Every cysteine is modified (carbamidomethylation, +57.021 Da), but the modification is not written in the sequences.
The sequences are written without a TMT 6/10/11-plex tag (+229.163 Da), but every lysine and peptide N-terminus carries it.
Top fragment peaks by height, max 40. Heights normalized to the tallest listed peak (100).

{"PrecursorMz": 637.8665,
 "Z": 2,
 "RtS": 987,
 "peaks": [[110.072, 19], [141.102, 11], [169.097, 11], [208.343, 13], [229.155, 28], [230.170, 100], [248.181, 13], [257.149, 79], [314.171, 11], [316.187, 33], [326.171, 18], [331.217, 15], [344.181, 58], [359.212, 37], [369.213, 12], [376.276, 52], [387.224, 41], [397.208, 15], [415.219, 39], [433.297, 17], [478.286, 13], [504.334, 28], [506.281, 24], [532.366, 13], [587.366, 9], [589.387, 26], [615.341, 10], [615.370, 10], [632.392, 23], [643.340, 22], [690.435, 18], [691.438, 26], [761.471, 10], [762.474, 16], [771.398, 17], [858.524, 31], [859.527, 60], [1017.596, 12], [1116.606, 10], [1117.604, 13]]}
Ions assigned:
imm. H: 110.072
tag ion: 230.170
a1: 331.217
b1: 359.212
y1: 376.276
y2: 433.297
a2: 478.286
y3: 504.334
b2: 506.281
a3: 615.341
y4-NH3: 615.370
y4: 632.392
b3: 643.340
b4: 771.398
Call: EFHQAGK
Chance of being right: 0.99
Elemental formula: C52[13C]8H93N13[15N]2O15 | Calculated monoisotopic mass: 1273.7185 Da | Backbone bonds with an ion: 6 of 6 | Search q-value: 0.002

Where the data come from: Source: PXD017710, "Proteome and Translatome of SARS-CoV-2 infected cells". The specimen is from Homo sapiens. Sample conditions: run type: fraction series; material: cells; fraction: 4. The enzyme used for digestion was trypsin. Spectra were acquired by HCD fragmentation; the instrument was Q Exactive HF.